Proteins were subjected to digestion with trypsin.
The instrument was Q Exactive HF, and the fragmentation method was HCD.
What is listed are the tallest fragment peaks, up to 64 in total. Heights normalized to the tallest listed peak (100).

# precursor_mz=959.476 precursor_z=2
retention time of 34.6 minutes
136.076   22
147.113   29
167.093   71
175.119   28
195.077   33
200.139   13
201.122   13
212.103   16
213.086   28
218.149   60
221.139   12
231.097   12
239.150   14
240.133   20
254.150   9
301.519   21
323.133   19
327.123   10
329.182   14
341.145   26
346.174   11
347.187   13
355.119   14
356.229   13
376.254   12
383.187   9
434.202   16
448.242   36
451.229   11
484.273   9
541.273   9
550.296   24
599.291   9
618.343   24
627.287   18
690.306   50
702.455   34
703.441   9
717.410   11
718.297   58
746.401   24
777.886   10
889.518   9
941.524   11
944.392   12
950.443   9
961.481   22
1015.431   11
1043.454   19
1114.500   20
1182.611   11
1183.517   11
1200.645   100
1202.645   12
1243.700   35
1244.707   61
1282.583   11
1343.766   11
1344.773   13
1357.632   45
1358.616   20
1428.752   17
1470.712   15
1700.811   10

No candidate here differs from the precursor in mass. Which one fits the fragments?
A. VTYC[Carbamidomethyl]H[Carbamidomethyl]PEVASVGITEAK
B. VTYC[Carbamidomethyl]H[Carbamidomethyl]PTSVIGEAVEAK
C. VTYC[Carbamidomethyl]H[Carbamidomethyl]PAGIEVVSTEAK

Option A. The b and y ion matches total 16 for A, 8 for B and 10 for C.

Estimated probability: 90%
Fragment annotation: 136.076 [imm(Y)]; 147.113 [y1]; 200.139 [y2-H2O]; 201.122 [b2]; 218.149 [y2]; 329.182 [y3-H2O]; 346.174 [b3-H2O]; 347.187 [y3]; 448.242 [y4]; 618.343 [y6]; 690.306 [a5]; 717.410 [y7]; 718.297 [b5]; 777.886 [y14 2+]; 944.392 [b7]; 1043.454 [b8]; 1114.500 [b9]; 1183.517 [b10-H2O]; 1200.645 [y12]; 1282.583 [b11-H2O]; 1357.632 [b12]; 1470.712 [b13]; 1700.811 [b15]